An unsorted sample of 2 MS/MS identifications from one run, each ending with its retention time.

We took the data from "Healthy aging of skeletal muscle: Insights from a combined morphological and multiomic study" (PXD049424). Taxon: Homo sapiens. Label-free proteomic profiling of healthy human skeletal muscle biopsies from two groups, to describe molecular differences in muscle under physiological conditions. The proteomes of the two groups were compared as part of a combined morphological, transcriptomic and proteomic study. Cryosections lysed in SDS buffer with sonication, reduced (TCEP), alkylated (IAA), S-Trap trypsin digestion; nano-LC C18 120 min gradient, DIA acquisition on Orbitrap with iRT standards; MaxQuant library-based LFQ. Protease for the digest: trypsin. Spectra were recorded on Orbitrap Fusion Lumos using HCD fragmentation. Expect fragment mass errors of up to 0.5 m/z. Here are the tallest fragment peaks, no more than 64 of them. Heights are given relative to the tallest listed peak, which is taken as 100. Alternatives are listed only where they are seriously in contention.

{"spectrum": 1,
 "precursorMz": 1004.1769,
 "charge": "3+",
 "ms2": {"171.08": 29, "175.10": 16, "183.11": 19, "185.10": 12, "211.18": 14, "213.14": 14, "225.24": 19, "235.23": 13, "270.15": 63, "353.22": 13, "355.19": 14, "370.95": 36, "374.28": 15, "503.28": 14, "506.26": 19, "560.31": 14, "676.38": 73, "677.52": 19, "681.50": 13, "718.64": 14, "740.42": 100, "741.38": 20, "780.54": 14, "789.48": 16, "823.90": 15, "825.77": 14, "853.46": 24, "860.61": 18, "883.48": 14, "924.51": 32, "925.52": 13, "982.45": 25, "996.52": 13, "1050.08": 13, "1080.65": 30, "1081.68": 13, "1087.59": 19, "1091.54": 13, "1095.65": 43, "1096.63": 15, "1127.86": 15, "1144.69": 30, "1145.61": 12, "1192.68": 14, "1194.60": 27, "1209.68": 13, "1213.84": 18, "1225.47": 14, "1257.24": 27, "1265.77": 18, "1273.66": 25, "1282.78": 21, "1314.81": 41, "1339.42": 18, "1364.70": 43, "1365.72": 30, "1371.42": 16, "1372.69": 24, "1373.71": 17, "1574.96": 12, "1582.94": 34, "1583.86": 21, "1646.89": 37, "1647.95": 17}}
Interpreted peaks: {"171.08": "b2", "175.10": "y1", "270.15": "b3", "370.95": "y6++", "506.26": "y4", "740.42": "y6", "741.38": "y6 isotope", "823.90": "y14++", "853.46": "y7", "860.61": "b17-H2O++", "924.51": "y8", "925.52": "y8 isotope", "996.52": "b11-H2O", "1087.59": "y9", "1127.86": "y20++", "1144.69": "y10", "1145.61": "y10 isotope", "1213.84": "y22++", "1257.24": "y23++", "1265.77": "b13", "1273.66": "y11", "1314.81": "y24++", "1364.70": "b14", "1365.72": "b14 isotope", "1371.42": "y25++", "1574.96": "b16", "1646.89": "y14", "1647.95": "y14 isotope"}
First choice: GIVLDSGDGVTHNVPIYEGYALPHAIM[Oxidation]R
Conf.: very likely, 95%
Alternative assignments: GIVLDSGDGVTHNVPIYEGYALP[Oxidation]HAIMR [long shot, 5%]
tR = 63.3 min

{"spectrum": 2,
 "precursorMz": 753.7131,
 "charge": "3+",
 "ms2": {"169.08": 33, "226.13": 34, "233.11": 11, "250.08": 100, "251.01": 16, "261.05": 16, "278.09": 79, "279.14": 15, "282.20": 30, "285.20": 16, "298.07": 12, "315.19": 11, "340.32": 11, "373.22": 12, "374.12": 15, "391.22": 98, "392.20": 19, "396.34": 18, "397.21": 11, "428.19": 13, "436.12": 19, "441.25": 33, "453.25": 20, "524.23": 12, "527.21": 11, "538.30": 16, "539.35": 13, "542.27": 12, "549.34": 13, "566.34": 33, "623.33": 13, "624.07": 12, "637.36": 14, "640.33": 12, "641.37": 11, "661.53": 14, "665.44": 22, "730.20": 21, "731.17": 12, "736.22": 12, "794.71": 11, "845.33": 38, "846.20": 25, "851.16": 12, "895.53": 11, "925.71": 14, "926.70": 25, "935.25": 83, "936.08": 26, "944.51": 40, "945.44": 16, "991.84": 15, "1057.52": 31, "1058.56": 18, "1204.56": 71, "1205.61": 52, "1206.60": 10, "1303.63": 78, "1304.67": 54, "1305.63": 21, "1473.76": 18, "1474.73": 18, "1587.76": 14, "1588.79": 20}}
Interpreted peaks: {"250.08": "a2", "261.05": "b2-NH3", "278.09": "b2", "373.22": "b3-H2O", "374.12": "b3-NH3", "391.22": "b3", "392.20": "b3 isotope", "441.25": "y3", "538.30": "y4-H2O", "542.27": "b5-NH3", "661.53": "y18+++", "730.20": "y6", "731.17": "y6 isotope", "794.71": "y14++", "845.33": "y7", "846.20": "y7 isotope", "851.16": "y15++", "935.25": "y17++", "944.51": "y8", "945.44": "y8 isotope", "991.84": "y18++", "1057.52": "y9", "1058.56": "y9 isotope", "1204.56": "y10", "1205.61": "y10 isotope", "1303.63": "y11", "1304.67": "y11 isotope", "1473.76": "y13", "1474.73": "y13 isotope", "1587.76": "y14"}
First choice: NYLPAINGIVFLVDCADHER
Conf.: near certain, 99%
tR = 98.6 min